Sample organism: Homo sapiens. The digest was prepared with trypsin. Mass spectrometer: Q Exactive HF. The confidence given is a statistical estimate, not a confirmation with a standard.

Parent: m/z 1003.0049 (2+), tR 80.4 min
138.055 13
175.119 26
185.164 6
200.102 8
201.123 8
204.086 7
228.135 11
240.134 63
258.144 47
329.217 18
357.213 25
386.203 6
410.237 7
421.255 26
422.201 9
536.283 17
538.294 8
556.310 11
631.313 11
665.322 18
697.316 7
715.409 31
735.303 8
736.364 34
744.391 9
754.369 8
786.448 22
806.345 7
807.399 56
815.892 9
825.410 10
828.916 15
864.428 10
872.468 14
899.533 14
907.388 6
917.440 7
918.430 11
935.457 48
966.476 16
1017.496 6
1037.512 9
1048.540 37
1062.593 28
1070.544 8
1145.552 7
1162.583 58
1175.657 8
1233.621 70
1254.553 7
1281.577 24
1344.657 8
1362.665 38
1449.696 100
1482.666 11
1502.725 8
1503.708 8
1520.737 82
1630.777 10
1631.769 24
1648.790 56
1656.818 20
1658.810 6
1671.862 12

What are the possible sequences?
GSLVQASEANLQAAQ[Deamidated]DFVR
How sure: 99%
Other possibilities: nothing close

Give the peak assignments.
175.119: y1; 421.255: y3; 536.283: y4; 665.322: y5; 736.364: y6; 807.399: y7; 935.457: y8; 1048.540: y9; 1162.583: y10; 1233.621: y11; 1362.665: y12; 1449.696: y13; 1520.737: y14; 1648.790: y15; 258.144: b3; 357.213: b4; 556.310: b6; 1070.544: b11; 917.440: y8-H2O; 918.430: y8-NH3; 1145.552: y10-NH3; 1344.657: y12-H2O; 1502.725: y14-H2O; 1503.708: y14-NH3; 1630.777: y15-H2O; 1631.769: y15-NH3; 815.892: y15-H2O++; 240.134: b3-H2O; 538.294: b6-H2O; 754.369: b8-H2O; 825.410: b9-H2O; 329.217: a4; 200.102: int(QA); 201.123: int(SL); 228.135: int(VQ); 386.203: int(VQAS)

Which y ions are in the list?
y1, y3, y4, y5, y6, y7, y8, y9, y10, y11, y12, y13, y14 and y15.

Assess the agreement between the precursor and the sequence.
The theoretical m/z is 1003.0029, which gives an error of +2.0 ppm.

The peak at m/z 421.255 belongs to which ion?
m/z 421.255, ion y3, the last 3 residues (FVR), charge 1+.